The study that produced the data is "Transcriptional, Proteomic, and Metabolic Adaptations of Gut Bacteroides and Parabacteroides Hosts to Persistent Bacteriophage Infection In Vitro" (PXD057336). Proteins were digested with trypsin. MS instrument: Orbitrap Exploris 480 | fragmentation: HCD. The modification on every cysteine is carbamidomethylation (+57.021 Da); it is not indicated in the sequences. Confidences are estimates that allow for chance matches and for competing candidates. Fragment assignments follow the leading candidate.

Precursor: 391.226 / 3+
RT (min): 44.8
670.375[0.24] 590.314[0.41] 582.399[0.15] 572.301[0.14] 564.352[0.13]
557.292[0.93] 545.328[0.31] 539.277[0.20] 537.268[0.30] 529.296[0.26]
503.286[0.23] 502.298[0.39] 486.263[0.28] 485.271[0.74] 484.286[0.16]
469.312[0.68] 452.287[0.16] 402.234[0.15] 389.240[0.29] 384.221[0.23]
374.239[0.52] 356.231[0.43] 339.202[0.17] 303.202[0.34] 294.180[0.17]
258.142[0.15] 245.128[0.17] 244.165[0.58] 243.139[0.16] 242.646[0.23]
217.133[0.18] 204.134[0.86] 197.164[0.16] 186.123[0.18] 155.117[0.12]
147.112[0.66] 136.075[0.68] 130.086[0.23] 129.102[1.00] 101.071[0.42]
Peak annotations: 147.11 [y(1)], 204.13 [y(2)], 303.20 [y(3)], 374.24 [y(4)], 502.30 [y(5)], 557.29 [b(5)], 670.38 [b(6)], 129.10 [y(1)-H2O], 130.09 [y(1)-NH3], 186.12 [y(2)-H2O], 356.23 [y(4)-H2O], 485.27 [y(5)-NH3], 243.14 [y(5)-NH3++], 339.20 [b(3)-H2O], 539.28 [b(5)-H2O], 529.30 [a(5)], 384.22 [internal AIQA], 101.07 [imm Q]
Potential peptides:
  KLDEAIQAVGK	very strong
Mods: none; Formula: C51H90N14O17; Calculated monoisotopic mass: 1170.6608 Da; Matched intensity: 58%; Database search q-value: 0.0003; Observed mass: 1170.656 Da; Order not fixed by the main ion series: K1-A5